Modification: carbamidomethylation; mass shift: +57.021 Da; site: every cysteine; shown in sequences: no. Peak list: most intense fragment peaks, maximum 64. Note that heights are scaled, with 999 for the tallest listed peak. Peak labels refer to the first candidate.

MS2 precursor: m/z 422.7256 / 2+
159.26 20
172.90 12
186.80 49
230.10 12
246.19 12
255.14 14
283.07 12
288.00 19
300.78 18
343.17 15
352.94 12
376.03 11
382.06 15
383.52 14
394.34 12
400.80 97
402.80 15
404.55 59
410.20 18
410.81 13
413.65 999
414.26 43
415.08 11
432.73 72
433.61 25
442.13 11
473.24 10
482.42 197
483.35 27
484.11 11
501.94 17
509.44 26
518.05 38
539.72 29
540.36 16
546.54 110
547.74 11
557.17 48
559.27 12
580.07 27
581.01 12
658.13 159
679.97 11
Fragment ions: 186.80 -> b(2), 413.65 -> p-H2O^2, 557.17 -> y(5), 658.13 -> y(6)
Proposed peptide: DATDVPVK
Estimated probability: 0.95
Also possible: n/a
Monoisotopic mass: 843.4338 Da; Precursor mass error: +3.4 ppm; Explained intensity: 53%; Bonds covered: 2 of 7; Protein: DEAD-box ATP-dependent RNA helicase CshA (cshA, A0A2T5IF61); Position in protein: 424-431; Measured neutral mass: 843.437 Da; Order not shown by the fragments: D1-A2, D4-K8

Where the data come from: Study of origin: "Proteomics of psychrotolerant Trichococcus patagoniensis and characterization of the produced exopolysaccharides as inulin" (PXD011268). organism=Trichococcus patagoniensis. Cells lysed by French press; 40 µg protein run briefly on SDS gel, Coomassie stained, reduced and carbamidomethylated, cut into 4 slices, in-gel trypsin digestion; nanoLC–LTQ-Orbitrap XL MS/MS. Sample conditions: strain: DSM 18806T; material: cells; treatment: growth at 0 °C; extract: French press lysate, in-gel tryptic digest; fraction: gel slice b. Protease for the digest: trypsin. Fragmented by CID. Fragments were measured at unit resolution, so match them within 0.5 m/z.